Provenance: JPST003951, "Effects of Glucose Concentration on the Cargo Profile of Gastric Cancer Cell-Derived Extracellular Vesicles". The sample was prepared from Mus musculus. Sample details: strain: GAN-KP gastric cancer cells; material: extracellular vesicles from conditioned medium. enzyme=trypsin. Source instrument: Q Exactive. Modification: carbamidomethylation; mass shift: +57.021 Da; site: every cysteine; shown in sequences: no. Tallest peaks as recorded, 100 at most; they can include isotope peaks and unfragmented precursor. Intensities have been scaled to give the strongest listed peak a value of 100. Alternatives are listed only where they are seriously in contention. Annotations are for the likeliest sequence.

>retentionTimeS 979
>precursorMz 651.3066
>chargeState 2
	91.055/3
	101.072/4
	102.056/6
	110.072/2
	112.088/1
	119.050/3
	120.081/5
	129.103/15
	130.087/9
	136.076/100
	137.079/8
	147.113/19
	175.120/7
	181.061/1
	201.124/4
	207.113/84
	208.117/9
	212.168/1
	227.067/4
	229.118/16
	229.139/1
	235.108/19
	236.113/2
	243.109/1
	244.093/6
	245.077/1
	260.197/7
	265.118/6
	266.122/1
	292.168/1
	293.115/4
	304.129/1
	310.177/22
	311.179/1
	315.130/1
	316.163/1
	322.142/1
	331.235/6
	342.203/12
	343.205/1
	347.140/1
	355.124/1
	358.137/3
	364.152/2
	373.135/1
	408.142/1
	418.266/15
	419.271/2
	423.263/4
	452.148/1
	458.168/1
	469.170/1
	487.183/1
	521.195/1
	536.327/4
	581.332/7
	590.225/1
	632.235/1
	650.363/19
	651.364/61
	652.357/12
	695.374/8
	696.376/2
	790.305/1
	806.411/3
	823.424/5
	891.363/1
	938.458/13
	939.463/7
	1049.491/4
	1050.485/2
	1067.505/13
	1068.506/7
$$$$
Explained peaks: {"147.113": "y1 +K", "260.197": "y2 +L", "331.235": "y3 +A", "418.266": "y4 +S", "581.332": "y5 +Y", "695.374": "y6 +N", "823.424": "y7 +Q", "938.458": "y8 +D", "1067.505": "y9 +E", "235.108": "b2 +AY", "364.152": "b3 +E", "129.103": "y1-H2O", "130.087": "y1-NH3", "806.411": "y7-NH3", "1049.491": "y9-H2O", "207.113": "a2", "227.067": "int ED-H2O", "243.109": "int QN", "244.093": "int DQ", "245.077": "int ED", "265.118": "int YE-CO", "293.115": "int YE", "304.129": "int YSA-H2O", "322.142": "int YSA", "355.124": "int EDQ-H2O", "358.137": "int DQN", "373.135": "int EDQ", "408.142": "int YED", "101.072": "immonium Q", "102.056": "immonium E", "136.076": "immonium Y", "137.079": "immonium Y isotope", "208.117": "a2 isotope", "236.113": "b2 isotope", "266.122": "int YE-CO isotope", "419.271": "y4 isotope", "696.376": "y6 isotope", "939.463": "y8 isotope", "1050.485": "y9-H2O isotope", "1068.506": "y9 isotope"}
Peptide call: AYEDQNYSALK
How sure: almost certain, 99%
Modified residues: none | Molecular formula: C57H84N14O21 | Precursor error: +3.9 ppm | Explained intensity: 68% | Bond coverage: 9 of 10 | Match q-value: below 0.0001 | Protein: Calpain-5 (Capn5, O08688) | Neutral mass: 1300.599 Da | Stretches of unproven order: A1-Y2